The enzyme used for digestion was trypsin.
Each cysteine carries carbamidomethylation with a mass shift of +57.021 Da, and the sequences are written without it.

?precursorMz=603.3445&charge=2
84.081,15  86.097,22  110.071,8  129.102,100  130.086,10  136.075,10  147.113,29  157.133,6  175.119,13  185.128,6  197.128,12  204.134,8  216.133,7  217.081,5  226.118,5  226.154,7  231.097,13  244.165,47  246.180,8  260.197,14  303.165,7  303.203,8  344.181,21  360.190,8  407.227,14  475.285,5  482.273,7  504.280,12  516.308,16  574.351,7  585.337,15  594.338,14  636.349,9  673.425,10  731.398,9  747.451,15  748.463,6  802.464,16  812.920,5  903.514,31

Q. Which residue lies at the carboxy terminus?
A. The residue is lysine (K).

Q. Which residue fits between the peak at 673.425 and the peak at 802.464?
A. The gap is 129.039, which matches glutamate (E), residue mass 129.043.

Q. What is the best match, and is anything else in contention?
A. SSKTEVVASAVK (0.90)

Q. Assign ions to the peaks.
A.
Imm-K-NH3: 84.08
y1-H2O: 129.10
y1-NH3: 130.09
y1: 147.11
y2: 246.18
b3: 303.17
y5: 475.29
y10^2: 516.31
y6: 574.35
precursor-H2O^2: 594.34
y7: 673.43
b7: 731.40
y8: 802.46
y9: 903.51

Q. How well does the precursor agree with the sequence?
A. The theoretical value, m/z 603.3404, yields a relative error of +6.7 ppm.

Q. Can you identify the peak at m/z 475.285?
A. Assignment for m/z 475.285: y5, i.e. the last 5 residues (ASAVK), charge 1+.